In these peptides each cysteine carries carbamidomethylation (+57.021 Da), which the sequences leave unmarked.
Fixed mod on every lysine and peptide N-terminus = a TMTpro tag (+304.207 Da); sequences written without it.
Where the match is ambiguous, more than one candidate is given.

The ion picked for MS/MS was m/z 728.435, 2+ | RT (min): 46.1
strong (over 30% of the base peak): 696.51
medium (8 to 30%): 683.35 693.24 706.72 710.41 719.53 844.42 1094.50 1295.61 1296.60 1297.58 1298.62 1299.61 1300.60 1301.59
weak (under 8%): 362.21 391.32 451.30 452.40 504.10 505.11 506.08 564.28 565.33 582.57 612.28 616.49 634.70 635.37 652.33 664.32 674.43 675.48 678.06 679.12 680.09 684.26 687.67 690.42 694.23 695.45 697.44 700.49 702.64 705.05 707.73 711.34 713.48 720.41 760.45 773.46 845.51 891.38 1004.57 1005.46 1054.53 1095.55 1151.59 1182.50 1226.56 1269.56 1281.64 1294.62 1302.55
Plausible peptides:
1) GPTNVAPIINR	70%
Precursor neutral mass: 1454.855 Da
Marked peaks: 612.28 -> y5; 683.35 -> y6; 1094.50 -> y10; 362.21 -> b1; 674.43 -> b4; 773.46 -> b5; 844.42 -> b6; 1054.53 -> b8; 1281.64 -> b10; 719.53 -> p-H2O++; 684.26 -> y6 isotope; 845.51 -> b6 isotope; 1095.55 -> y10 isotope

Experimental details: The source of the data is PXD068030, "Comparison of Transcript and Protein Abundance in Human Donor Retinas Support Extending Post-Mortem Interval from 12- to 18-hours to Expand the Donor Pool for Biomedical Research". The sample was taken from Homo sapiens. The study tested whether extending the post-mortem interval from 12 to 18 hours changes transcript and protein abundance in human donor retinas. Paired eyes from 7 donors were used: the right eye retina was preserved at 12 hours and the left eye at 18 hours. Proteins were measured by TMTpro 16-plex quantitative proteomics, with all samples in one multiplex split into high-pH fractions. The sample: material: retina (macular punch inferior to fovea); mixed in multiplex: post-mortem interval 12 h and 18 h, 7 donors; fraction: high pH fraction 23% acetonitrile. Protease for the digest: trypsin. Instrument: Orbitrap Eclipse, CID. The fragment scans are low resolution (about ±0.5 m/z).